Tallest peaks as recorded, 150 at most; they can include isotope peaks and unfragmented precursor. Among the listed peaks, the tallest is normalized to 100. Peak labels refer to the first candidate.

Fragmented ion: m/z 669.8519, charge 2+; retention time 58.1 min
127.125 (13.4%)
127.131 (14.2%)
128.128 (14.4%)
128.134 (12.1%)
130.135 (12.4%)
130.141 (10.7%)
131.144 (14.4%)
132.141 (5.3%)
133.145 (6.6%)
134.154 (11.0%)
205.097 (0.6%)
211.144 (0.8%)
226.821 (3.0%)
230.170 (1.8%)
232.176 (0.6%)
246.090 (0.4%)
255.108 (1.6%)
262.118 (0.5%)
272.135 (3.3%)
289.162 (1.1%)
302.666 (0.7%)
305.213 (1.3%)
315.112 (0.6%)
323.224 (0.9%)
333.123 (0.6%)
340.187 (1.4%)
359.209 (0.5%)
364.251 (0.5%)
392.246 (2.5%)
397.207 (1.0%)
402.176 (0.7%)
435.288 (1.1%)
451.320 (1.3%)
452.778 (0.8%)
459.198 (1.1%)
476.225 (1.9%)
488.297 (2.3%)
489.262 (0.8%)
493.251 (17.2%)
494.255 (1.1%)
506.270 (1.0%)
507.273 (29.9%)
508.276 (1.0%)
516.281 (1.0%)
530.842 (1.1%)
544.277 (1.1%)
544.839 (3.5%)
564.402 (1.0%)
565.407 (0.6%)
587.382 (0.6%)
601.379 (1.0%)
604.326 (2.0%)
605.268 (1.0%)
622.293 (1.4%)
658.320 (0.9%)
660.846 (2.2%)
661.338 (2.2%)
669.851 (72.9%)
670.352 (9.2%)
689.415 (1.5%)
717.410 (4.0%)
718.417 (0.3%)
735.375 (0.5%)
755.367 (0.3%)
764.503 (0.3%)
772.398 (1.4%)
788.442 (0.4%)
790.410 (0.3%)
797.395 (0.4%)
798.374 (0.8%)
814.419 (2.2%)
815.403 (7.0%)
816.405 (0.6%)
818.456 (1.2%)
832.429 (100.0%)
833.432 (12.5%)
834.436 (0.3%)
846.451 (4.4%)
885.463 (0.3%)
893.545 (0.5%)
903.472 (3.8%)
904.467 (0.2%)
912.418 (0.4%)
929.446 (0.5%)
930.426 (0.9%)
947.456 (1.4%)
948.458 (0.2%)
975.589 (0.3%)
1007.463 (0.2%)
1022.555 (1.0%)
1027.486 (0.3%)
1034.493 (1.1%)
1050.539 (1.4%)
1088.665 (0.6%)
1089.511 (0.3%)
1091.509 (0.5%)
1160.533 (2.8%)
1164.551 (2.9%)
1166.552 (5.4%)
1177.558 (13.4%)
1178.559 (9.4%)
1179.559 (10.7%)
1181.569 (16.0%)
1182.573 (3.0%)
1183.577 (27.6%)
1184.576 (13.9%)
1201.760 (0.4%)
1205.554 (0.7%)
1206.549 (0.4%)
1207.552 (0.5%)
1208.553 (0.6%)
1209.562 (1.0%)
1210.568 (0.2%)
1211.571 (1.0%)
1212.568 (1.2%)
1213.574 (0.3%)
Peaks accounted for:
- 127.13: tag reporter
- 127.13: tag reporter
- 128.13: tag reporter
- 128.13: tag reporter
- 130.14: tag reporter
- 130.14: tag reporter
- 131.14: tag reporter
- 132.14: tag reporter
- 133.15: tag reporter
- 134.15: tag reporter
- 205.10: int(GF)
- 211.14: int(PL)
- 262.12: int(FN)
- 272.14: y2-17
- 289.16: y2
- 305.21: intact tag
- 340.19: int(PLE)
- 364.25: a1
- 392.25: b1
- 397.21: int(PLEG)
- 476.23: y4-17
- 489.26: b2-18
- 493.25: y4
- 494.26: y4 isotope
- 507.27: b2
- 508.28: b2 isotope
- 544.28: int(PLEGF)
- 604.33: b3
- 605.27: y5-17
- 622.29: y5
- 658.32: int(PLEGFN)
- 660.85: prec-18^2+
- 661.34: prec-17^2+
- 669.85: prec^2+
- 670.35: prec^2+ isotope
- 689.42: a4
- 717.41: b4
- 718.42: b4 isotope
- 735.38: y6
- 814.42: y7-18
- 815.40: y7-17
- 816.41: y7-17 isotope
- 818.46: a5
- 832.43: y7
- 833.43: y7 isotope
- 834.44: y7 2nd isotope
- 846.45: b5
- 885.46: b6-18
- 903.47: b6
- 904.47: b6 isotope
- 929.45: y8-18
- 930.43: y8-17
- 947.46: y8
- 948.46: y8 isotope
- 1050.54: b7
Shortlist:
1) (+304.21)-SDPLEGFNR 99%
Modified residues: a TMTpro tag on the N-terminus | Formula: C52[13C]7H92N14[15N]2O19 | Bond coverage: 7 of 8 | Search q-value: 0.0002 | Order not shown by the fragments: N8-R9

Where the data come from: Proteins were cut into peptides with trypsin. Source instrument: Orbitrap Fusion Lumos.